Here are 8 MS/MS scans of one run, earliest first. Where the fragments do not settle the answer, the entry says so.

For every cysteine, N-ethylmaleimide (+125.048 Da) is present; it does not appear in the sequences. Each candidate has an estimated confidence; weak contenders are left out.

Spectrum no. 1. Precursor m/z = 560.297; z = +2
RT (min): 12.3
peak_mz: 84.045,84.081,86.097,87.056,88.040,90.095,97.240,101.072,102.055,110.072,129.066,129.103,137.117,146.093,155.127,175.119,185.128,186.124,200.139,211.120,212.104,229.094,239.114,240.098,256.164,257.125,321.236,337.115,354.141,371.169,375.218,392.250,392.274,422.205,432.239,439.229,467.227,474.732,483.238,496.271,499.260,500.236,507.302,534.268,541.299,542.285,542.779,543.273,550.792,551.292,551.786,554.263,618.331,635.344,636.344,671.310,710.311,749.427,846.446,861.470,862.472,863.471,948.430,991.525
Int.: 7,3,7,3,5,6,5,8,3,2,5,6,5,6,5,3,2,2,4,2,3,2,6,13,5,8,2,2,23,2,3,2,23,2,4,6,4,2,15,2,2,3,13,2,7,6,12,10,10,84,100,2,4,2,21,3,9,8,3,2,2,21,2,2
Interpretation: QQNLEDAR[Label:13C(6)15N(4)]K[Label:13C(6)15N(2)]
Confidence in the match: 99%
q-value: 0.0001
Protein's organism: Drosophila melanogaster
Annotation: 84.05 [immonium E-H2O] | 86.10 [immonium L/I] | 87.06 [immonium N] | 88.04 [immonium D] | 101.07 [a1] | 102.06 [immonium E] | 137.12 [y1-H2O] | 155.13 [y1] | 239.11 [b2-H2O] | 240.10 [b2-NH3] | 257.13 [b2] | 321.24 [y2] | 354.14 [b3-NH3] | 371.17 [b3] | 375.22 [y6^2+] | 392.27 [y3] | 432.24 [y7^2+] | 467.23 [b4-NH3] | 483.24 [b8^2+] | 496.27 [y8^2+] | 507.30 [y4] | 551.29 [precursor-H2O^2+] | 551.79 [precursor-NH3^2+] | 618.33 [y5-H2O] | 636.34 [y5] | 710.31 [b6-H2O] | 749.43 [y6] | 846.45 [y7-NH3] | 863.47 [y7] | 991.53 [y8]

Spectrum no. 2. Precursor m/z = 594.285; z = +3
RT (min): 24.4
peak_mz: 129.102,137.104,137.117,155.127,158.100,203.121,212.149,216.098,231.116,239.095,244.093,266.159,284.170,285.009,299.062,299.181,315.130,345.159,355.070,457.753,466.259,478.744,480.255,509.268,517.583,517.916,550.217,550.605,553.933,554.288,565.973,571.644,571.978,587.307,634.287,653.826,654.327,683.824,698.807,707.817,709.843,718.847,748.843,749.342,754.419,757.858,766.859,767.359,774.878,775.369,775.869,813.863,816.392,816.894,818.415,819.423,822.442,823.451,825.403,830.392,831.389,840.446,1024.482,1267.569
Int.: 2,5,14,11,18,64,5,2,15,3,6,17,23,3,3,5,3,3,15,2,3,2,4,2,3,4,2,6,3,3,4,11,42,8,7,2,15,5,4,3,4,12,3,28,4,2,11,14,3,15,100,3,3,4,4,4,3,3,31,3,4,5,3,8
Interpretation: MVNEAEK[Label:13C(6)15N(2)]YR[Label:13C(6)15N(4)]NEDEK[Label:13C(6)15N(2)]
Confidence in the match: 99%
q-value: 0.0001
Protein's organism: Drosophila melanogaster
Annotation: 137.12 [y1-H2O] | 155.13 [y1] | 203.12 [a2] | 216.10 [NE-CO internal] | 231.12 [b2] | 244.09 [NE internal] | 266.16 [y2-H2O] | 284.17 [y2] | 315.13 [NEA internal] | 345.16 [b3] | 517.58 [y12^3+] | 517.92 [y12^3+ iso1] | 550.61 [y13^3+] | 554.29 [y8^2+] | 654.33 [y10^2+] | 709.84 [y11-H2O^2+] | 718.85 [y11^2+] | 749.34 [b12^2+] | 766.86 [y12-H2O^2+] | 767.36 [y12-NH3^2+] | 775.87 [y12^2+] | 813.86 [b13^2+] | 816.39 [y13-H2O^2+] | 816.89 [y13-NH3^2+] | 825.40 [y13^2+]

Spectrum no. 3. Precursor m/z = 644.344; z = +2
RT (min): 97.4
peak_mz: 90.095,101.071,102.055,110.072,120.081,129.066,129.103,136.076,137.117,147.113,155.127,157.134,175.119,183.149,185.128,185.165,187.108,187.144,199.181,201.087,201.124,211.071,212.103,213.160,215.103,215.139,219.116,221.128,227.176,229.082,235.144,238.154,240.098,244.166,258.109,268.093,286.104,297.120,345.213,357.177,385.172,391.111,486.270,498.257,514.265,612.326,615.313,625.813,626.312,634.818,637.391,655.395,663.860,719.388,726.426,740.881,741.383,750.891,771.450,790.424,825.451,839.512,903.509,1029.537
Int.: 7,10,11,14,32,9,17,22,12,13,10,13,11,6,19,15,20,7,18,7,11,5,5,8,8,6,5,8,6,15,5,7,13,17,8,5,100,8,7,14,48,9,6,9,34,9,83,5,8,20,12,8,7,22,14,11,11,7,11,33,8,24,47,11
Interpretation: [Acetyl]-DAGVIAGLQVM[Oxidation]R
Confidence in the match: 80%
Other possibilities: something unlisted (prob. 20%)
Annotation: 101.07 [immonium Q] | 175.12 [y1] | 201.09 [a2] | 211.07 [b2-H2O] | 229.08 [b2] | 258.11 [a3] | 268.09 [b3-H2O] | 286.10 [b3] | 357.18 [a4] | 385.17 [b4] | 498.26 [b5] | 626.31 [b7] | 719.39 [y6] | 726.43 [y7-CH4SO] | 790.42 [y7] | 839.51 [y8-CH4SO] | 903.51 [y8]

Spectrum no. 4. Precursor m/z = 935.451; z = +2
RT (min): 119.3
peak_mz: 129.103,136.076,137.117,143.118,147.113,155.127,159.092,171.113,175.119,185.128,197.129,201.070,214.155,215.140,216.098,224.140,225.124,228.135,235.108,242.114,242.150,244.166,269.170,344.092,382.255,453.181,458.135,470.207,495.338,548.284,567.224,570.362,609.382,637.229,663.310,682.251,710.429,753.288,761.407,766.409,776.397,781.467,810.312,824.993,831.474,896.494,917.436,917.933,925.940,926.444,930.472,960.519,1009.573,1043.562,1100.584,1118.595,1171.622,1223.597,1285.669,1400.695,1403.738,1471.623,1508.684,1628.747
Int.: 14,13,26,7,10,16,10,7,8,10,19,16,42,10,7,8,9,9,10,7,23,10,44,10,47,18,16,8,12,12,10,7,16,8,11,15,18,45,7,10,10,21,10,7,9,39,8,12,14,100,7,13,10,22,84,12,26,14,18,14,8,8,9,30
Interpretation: QLCDNAGFDATNILNK[Label:13C(6)15N(2)]
Confidence in the match: 99%
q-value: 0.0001
Protein's organism: Drosophila melanogaster
Annotation: 137.12 [y1-H2O] | 155.13 [y1] | 214.16 [a2] | 216.10 [TN internal] | 224.14 [b2-H2O] | 225.12 [b2-NH3] | 228.14 [NI internal] | 242.15 [b2] | 269.17 [y2] | 344.09 [CD internal] | 382.26 [y3] | 453.18 [b3-NH3] | 458.14 [CDN internal] | 470.21 [b3] | 495.34 [y4] | 567.22 [b4-H2O] | 609.38 [y5] | 682.25 [b5-NH3] | 710.43 [y6] | 753.29 [b6-NH3] | 781.47 [y7] | 810.31 [b7-NH3] | 896.49 [y8] | 926.44 [precursor-H2O^2+] | 1043.56 [y9] | 1100.58 [y10] | 1171.62 [y11] | 1285.67 [y12] | 1400.70 [y13] | 1471.62 [b13-NH3] | 1628.75 [y14]

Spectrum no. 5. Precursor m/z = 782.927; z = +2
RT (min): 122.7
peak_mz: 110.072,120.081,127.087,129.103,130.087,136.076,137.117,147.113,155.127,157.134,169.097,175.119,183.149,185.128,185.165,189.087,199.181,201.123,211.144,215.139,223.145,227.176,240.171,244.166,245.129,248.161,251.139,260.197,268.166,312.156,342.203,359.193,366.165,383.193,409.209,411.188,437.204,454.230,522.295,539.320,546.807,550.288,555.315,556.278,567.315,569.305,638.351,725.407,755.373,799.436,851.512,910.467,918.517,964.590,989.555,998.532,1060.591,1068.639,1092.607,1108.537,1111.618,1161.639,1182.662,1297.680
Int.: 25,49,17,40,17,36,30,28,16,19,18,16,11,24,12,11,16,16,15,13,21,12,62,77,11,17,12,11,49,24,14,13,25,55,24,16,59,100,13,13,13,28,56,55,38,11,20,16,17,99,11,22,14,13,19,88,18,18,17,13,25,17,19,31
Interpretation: [Delta:H(2)C(2)]-QLDAIAQPFPVDPK
Confidence in the match: 85%
Other possibilities: something unlisted (prob. 15%)
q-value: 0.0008
Annotation: 120.08 [immonium F] | 127.09 [a1] | 129.10 [y1-H2O] | 130.09 [y1-NH3] | 147.11 [y1] | 157.13 [AI-CO internal] | 185.13 [AI internal] | 240.17 [a2] | 244.17 [y2] | 245.13 [PF internal] | 251.14 [b2-NH3] | 268.17 [b2] | 312.16 [PVD internal] | 359.19 [y3] | 366.17 [b3-NH3] | 383.19 [b3] | 409.21 [PVDP internal] | 437.20 [b4-NH3] | 454.23 [b4] | 539.32 [a5] | 550.29 [b5-NH3] | 555.32 [y5] | 556.28 [PFPVD internal] | 567.32 [b5] | 638.35 [b6] | 799.44 [y7] | 910.47 [y8-NH3] | 998.53 [y9] | 1111.62 [y10] | 1182.66 [y11] | 1297.68 [y12]

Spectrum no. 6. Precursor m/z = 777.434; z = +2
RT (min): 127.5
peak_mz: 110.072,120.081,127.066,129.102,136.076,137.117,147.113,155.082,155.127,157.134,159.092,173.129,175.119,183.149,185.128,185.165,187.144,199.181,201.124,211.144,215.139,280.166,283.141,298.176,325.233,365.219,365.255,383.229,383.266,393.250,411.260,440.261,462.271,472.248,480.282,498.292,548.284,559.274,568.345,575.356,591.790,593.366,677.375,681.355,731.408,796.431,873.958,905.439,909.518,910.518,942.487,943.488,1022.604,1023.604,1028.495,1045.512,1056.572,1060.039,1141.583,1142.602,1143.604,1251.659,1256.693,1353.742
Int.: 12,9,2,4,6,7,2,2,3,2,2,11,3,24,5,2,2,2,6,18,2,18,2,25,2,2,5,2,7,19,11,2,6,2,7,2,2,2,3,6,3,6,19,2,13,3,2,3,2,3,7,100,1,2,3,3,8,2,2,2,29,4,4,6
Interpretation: SLPISIPDYGIVNR[Label:13C(6)15N(4)]
Confidence in the match: 99%
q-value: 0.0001
Protein's organism: Drosophila melanogaster
Annotation: 136.08 [immonium Y] | 173.13 [a2] | 183.15 [LP-CO internal] | 185.13 [y1] | 201.12 [b2] | 211.14 [LP internal] | 280.17 [b3-H2O] | 298.18 [b3] | 383.27 [a4] | 393.25 [b4-H2O] | 411.26 [b4] | 472.25 [y8^2+] | 480.28 [b5-H2O] | 498.29 [b5] | 568.35 [y5] | 593.37 [b6-H2O] | 677.38 [y12^2+] | 731.41 [y6] | 943.49 [y8] | 1056.57 [y9] | 1143.60 [y10] | 1256.69 [y11] | 1353.74 [y12]

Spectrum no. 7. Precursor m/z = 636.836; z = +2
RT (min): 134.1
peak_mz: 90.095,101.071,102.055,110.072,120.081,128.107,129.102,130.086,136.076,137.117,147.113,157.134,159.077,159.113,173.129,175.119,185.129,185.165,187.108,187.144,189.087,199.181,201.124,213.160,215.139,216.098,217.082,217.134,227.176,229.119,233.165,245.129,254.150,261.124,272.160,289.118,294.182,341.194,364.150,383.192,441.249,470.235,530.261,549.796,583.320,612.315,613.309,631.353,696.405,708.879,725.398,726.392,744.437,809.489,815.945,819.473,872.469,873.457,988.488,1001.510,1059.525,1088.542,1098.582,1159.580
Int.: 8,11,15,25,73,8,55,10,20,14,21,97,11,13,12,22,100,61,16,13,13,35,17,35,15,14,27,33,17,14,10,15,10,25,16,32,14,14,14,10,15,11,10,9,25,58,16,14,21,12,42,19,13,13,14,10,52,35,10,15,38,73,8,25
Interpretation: LASQ[Deamidated]FIGNFFK
Confidence in the match: 99%
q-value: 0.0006
Protein's organism: Drosophila melanogaster
Annotation: 120.08 [immonium F] | 129.10 [y1-H2O] | 130.09 [y1-NH3] | 147.11 [y1] | 157.13 [a2] | 159.08 [AS internal] | 185.13 [b2] | 189.09 [SQ[Deamidated]-CO internal] | 217.08 [SQ[Deamidated] internal] | 254.15 [b3-H2O] | 272.16 [b3] | 294.18 [y2] | 364.15 [SQ[Deamidated]F internal] | 383.19 [b4-H2O] | 441.25 [y3] | 530.26 [b5-H2O] | 612.32 [y5] | 725.40 [y6] | 872.47 [y7] | 1001.51 [y8] | 1088.54 [y9] | 1159.58 [y10]

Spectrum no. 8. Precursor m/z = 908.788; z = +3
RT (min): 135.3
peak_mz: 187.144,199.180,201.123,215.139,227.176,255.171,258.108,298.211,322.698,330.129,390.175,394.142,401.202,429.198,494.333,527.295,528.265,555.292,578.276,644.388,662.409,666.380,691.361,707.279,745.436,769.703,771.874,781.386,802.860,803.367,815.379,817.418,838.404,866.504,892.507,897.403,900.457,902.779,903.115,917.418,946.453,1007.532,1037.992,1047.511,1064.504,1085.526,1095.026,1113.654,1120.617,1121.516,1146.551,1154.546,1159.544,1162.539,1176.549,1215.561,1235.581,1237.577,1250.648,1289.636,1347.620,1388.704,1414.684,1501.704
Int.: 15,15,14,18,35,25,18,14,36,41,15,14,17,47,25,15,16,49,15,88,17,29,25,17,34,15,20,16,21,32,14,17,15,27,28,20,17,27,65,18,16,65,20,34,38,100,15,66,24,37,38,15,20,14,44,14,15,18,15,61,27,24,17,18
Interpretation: [Acetyl]-VIYHPEGPEGPEQELDFTPPFKR
Confidence in the match: 55%
Other possibilities: something unlisted (prob. 45%)
Annotation: 227.18 [a2] | 255.17 [b2] | 258.11 [EQ internal] | 322.70 [y5^2+] | 527.30 [a4] | 555.29 [b4] | 644.39 [y5] | 745.44 [y6] | 769.70 [y20^3+] | 781.39 [b6] | 802.86 [b14^2+] | 803.37 [b14^2+ iso1] | 838.40 [b7] | 892.51 [y7] | 902.78 [precursor-H2O^3+] | 903.12 [precursor-H2O^3+ iso1] | 1007.53 [y8] | 1064.50 [b9] | 1085.53 [y19^2+] | 1120.62 [y9] | 1235.58 [y21^2+] | 1347.62 [b12]

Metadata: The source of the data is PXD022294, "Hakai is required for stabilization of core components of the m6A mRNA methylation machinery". Organism: Drosophila melanogaster. The study asks how the E3 ubiquitin ligase Hakai contributes to the m6A mRNA methyltransferase complex in Drosophila S2R+ cells. Proteome analyses compared Hakai-depleted cells with lacZ dsRNA control cells using SILAC forward and reverse label swaps, and label-free proteomes were acquired for control knockdowns. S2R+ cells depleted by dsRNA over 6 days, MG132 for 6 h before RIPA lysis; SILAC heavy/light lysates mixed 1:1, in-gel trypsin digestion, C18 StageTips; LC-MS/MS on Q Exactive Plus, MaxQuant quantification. Sample details: strain: S2R+; material: cells; silac mix: Hakai knockdown (heavy) vs lacZ control knockdown (light), forward. Digestion was done with trypsin. The spectra come from Q Exactive Plus, and fragmentation was by HCD.